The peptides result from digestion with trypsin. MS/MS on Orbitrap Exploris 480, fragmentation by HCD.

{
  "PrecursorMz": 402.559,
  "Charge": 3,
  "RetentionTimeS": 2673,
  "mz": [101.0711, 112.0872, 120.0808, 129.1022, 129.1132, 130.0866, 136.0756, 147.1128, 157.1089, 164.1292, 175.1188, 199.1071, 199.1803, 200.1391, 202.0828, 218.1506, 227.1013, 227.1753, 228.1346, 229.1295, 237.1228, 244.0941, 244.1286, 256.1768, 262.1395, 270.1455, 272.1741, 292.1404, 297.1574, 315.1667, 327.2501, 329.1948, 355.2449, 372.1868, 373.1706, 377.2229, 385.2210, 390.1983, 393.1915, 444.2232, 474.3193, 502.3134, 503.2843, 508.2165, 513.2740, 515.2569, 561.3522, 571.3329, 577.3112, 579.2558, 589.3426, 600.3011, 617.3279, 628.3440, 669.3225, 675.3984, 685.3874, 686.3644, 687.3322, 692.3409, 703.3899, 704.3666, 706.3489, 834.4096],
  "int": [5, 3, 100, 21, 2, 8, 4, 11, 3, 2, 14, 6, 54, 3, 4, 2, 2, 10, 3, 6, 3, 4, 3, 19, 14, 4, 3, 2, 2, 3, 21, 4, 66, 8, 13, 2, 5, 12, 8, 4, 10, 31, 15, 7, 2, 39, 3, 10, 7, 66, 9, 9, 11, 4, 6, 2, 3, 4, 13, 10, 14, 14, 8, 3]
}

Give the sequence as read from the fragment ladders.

The uncharged mass of the precursor at m/z 402.559 (3+) is 1204.655 Da.

In the y series, reading runs from the C-terminus and begins at water plus a proton (19.018):
y1 147.1128: +128.0950 = K
y2 262.1395: +115.0267 = D
y3 390.1983: +128.0588 = Q
y4 503.2843: +113.0860 = L/I
y5 617.3279: +114.0436 = N
Going from the last y ion to the whole peptide (MH+): 588.33 = a stretch of undetermined residues

b series, read from the N-terminus, beginning at a proton (1.007):
b2 256.1768: +255.1695 = a gap consistent with R + V
b3 355.2449: +99.0681 = V
b4 502.3134: +147.0685 = F
b5 589.3426: +87.0292 = S
b6 703.3899: +114.0473 = N

Putting the steps together: <255.1695>VFSNLQDK. This is not a full sequence. Any L could be I.

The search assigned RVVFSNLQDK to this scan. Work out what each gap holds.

255.1695: RV, 255.170 by calculation
Whole peptide: calculated 1204.656 Da, measured 1204.655.

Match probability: 99%
Marked peaks: b2-NH3^2 at 120.0808, b3 at 355.2449, b4 at 502.3134, a3 at 327.2501, y1-H2O at 129.1022, b2 at 256.1768, y4 at 503.2843, b6 at 703.3899, y2 at 262.1395, y3-NH3 at 373.1706, y6-NH3 at 687.3322, y3 at 390.1983, y1 at 147.1128, y5 at 617.3279, a4 at 474.3193, b5-H2O at 571.3329, b5 at 589.3426, y5-NH3 at 600.3011, y1-NH3 at 130.0866, y3-H2O at 372.1868, imm. Q at 101.0711, internal SN at 202.0828, b6-NH3 at 686.3644, internal QD at 244.0941, imm. R-NH3 at 112.0872, internal SNL at 315.1667, internal NL-CO at 200.1391, internal NL at 228.1346, a5 at 561.3522, y2-H2O at 244.1286, internal SNL-H2O at 297.1574, a6 at 675.3984, a1 at 129.1132